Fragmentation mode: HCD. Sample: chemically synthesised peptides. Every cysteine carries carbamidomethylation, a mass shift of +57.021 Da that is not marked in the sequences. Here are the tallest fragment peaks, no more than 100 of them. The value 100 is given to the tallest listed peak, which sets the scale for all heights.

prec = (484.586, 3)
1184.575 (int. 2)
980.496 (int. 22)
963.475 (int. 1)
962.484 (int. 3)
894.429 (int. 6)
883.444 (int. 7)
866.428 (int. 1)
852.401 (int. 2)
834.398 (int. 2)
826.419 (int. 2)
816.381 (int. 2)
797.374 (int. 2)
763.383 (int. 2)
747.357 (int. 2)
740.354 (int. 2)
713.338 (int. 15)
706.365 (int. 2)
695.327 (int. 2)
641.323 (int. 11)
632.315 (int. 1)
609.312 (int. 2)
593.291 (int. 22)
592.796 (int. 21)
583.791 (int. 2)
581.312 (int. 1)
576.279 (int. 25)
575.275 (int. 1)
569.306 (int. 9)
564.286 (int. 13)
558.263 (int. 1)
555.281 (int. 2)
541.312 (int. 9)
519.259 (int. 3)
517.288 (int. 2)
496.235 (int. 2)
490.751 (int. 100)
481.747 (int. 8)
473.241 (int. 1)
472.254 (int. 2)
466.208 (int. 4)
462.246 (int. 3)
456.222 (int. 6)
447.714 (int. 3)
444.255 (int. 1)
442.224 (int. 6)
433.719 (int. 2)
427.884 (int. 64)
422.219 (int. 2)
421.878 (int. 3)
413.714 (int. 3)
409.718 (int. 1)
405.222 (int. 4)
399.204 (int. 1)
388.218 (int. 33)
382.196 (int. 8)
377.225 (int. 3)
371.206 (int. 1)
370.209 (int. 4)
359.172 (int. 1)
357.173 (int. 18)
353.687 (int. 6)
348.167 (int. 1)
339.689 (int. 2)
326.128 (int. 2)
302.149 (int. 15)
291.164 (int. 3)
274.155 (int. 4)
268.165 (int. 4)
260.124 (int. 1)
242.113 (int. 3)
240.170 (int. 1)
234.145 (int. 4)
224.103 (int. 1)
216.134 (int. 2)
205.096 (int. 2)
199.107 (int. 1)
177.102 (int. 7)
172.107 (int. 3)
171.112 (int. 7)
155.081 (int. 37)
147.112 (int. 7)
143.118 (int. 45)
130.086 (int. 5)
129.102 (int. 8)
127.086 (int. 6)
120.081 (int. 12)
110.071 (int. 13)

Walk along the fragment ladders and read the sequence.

The precursor at m/z 484.586, charge 3+, has a neutral mass of 1450.736 Da.

y ions, from the C-terminus, starting at water plus a proton (19.018):
y1 147.112: +128.094 = K
y2 234.145: +87.033 = S
y3 291.164: +57.019 = G
y4 388.218: +97.054 = P
y5 519.259: +131.041 = M
y6 576.279: +57.020 = G
y7 713.338: +137.059 = H
y8 826.419: +113.081 = L/I
y9 883.444: +57.025 = G
y10 980.496: +97.052 = P
y12 1184.575: +204.079 = a gap that may be F + G (this step gives no order)
Delta mass, final y ion to intact peptide (MH+): 267.17 = an unassigned stretch

Start at 1.007 (a proton) and follow the b series from the N-terminus:
b2 171.112: +170.105 = a gap that may be A + V, or G + L/I (this step gives no order)
b3 268.165: +97.053 = P
b5 472.254: +204.089 = a gap that may be F + G (this step gives no order)
b6 569.306: +97.052 = P

That gives <170.105>P<204.089>PGLHGMPGSK; these steps do not settle the rest. Leu and Ile weigh the same, so both are written L.

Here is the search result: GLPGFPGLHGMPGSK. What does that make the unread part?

- GL: calculated 170.106, observed 170.105
- GF: calculated 204.090, observed 204.089
The whole peptide comes to 1450.739 Da, against 1450.736 measured.

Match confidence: high
Fragment matches: 110.071 imm(H); 120.081 imm(F); 127.086 internal PG-CO; 129.102 y(1)-H2O; 130.086 y(1)-NH3; 143.118 a(2); 147.112 y(1); 155.081 internal PG; 171.112 b(2); 177.102 internal GF-CO; 205.096 internal GF; 216.134 y(2)-H2O; 224.103 internal PGS-H2O; 234.145 y(2); 240.170 a(3); 242.113 internal PGS; 268.165 b(3); 291.164 y(3); 302.149 internal PGF; 326.128 internal HGM; 348.167 y(7)-H2O++; 357.173 y(7)++; 359.172 internal GFPG; 370.209 y(4)-H2O; 388.218 y(4); 399.204 internal PGFP; 405.222 internal PGLH; 413.714 y(8)++; 427.884 y(13)+++; 442.224 y(9)++; 456.222 internal PGFPG; 462.246 internal PGLHG; 472.254 b(5); 481.747 y(10)-H2O++; 490.751 y(10)++; 519.259 y(5); 541.312 a(6); 555.281 y(11)-H2O++; 558.263 y(6)-H2O; 564.286 y(11)++; 569.306 b(6); 576.279 y(6); 583.791 y(12)-H2O++; 592.796 y(12)++; 632.315 y(13)-H2O++; 641.323 y(13)++; 695.327 y(7)-H2O; 713.338 y(7); 826.419 y(8); 883.444 y(9); 962.484 y(10)-H2O; 963.475 y(10)-NH3; 980.496 y(10); 1184.575 y(12)